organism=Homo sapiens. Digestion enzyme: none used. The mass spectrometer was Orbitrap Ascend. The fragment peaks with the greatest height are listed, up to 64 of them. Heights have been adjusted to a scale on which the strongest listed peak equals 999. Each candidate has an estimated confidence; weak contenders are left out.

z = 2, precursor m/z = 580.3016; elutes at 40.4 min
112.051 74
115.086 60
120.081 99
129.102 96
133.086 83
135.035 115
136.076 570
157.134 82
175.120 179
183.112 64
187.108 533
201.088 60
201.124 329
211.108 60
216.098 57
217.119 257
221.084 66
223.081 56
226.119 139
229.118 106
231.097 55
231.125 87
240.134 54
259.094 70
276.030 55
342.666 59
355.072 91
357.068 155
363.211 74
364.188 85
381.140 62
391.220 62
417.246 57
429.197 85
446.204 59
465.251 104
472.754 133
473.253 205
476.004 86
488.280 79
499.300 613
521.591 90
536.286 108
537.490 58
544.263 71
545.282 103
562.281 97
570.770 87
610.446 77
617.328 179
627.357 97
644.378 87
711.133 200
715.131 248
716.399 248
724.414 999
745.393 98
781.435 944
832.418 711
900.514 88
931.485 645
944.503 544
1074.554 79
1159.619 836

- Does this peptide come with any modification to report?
  No modification to report.

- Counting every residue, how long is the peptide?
  The peptide has 10 residues.

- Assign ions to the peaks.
  - y(1), 175.120
- y(3), 417.246
- y(4), 488.280
- y(5), 617.328
- y(6), 745.393
- y(7), 832.418
- y(8), 931.485
- b(2), 229.118
- y(6)-H2O^2, 364.188
- b(2)-H2O, 211.108
- a(2), 201.124

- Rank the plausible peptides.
    EVVSQEAELR (0.99)